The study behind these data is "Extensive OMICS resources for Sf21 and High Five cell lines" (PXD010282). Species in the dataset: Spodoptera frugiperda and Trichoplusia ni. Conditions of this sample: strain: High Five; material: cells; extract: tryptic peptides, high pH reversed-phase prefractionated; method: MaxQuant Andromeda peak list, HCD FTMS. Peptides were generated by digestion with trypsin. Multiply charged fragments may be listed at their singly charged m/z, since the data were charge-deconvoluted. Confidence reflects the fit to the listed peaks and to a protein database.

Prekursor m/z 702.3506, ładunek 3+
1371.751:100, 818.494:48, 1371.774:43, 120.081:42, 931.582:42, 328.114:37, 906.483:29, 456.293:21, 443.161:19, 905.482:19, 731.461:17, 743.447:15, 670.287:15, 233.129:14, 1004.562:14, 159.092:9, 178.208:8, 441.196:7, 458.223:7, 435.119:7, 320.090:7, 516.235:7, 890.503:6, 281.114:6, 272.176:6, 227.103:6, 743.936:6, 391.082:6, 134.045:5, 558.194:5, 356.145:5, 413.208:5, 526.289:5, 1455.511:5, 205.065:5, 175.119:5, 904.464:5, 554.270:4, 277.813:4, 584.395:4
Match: M[+15.9949]GDDWIPDDILSFKPALR
Certainty: confident, 99%
Modified residues: oxidation on M1 | Formula: C95H145N23O29S | Precursor error: +0.0 ppm | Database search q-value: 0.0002 | Protein's organism: Trichoplusia ni | Stretches of unproven order: M1-G2, W5-I6, P7-I10, P15-L17
What each peak is: 120.081: imm. F | 159.092: imm. W | 175.119: y1+ | 205.065: b2+ | 320.090: b3+ | 328.114: PDD internal | 435.119: b4+ | 441.196: IPDD internal | 456.293: y4+ | 584.395: y5+ | 670.287: b6-CH4SO+ | 731.461: y6+ | 818.494: y7+ | 931.582: y8+ | 1371.774: y12+